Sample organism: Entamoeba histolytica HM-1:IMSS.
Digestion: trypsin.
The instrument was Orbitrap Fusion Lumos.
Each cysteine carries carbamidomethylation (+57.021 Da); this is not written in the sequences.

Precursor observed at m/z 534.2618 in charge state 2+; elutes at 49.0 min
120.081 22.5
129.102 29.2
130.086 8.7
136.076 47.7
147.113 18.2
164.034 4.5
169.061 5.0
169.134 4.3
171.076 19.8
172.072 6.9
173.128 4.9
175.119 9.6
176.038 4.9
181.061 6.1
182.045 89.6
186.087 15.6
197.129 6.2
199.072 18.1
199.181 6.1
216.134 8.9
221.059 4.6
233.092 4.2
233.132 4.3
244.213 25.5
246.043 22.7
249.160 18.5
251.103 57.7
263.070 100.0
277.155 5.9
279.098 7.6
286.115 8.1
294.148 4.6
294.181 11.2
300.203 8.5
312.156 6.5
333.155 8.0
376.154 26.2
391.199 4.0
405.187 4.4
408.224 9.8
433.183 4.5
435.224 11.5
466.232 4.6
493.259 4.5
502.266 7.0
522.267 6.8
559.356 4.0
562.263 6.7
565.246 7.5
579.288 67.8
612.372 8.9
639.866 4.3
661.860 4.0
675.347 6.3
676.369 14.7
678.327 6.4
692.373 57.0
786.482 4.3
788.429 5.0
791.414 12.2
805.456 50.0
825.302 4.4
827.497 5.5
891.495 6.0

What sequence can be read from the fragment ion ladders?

The precursor appears at m/z 534.2618 with charge 2+; its neutral mass is 1066.509 Da.

y ladder from the C-terminus, baseline water + proton = 19.018:
y1 147.113: +128.095 = K
y2 294.181: +147.068 = F
y3 408.224: +114.043 = N
y4 522.267: +114.043 = N
y5 579.288: +57.021 = G
y6 692.373: +113.085 = L/I
y7 805.456: +113.083 = L/I
Last y ion to MH+: 262.06 = tentatively D + M(+15.99), order unknown

Take a proton (1.007) as the start and read the b series from the N-terminus:
b2 263.070: +262.063 = tentatively D + M(+15.99), or M + M, order unknown
b3 376.154: +113.084 = L/I

Partial sequence: (262.063 Da)LLGNNFK. L stands for leucine or isoleucine, which have the same mass.

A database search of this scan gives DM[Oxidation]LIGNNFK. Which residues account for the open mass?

262.063 Da is DM[Oxidation], whose residues add up to 262.062.
Whole peptide: calculated 1066.512 Da, measured 1066.509.

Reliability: secure
Peak labels:
- 147.113: y1
- 294.181: y2
- 408.224: y3
- 522.267: y4
- 579.288: y5
- 692.373: y6
- 805.456: y7
- 263.070: b2
- 376.154: b3
- 129.102: y1-H2O
- 130.086: y1-NH3
- 277.155: y2-NH3
- 391.199: y3-NH3
- 562.263: y5-NH3
- 675.347: y6-NH3
- 788.429: y7-NH3
- 199.072: b2-CH4SO
- 312.156: b3-CH4SO
- 502.266: precursor-CH4SO^2
- 172.072: GN internal
- 286.115: GNN internal
- 433.183: GNNF internal
- 120.081: imm. F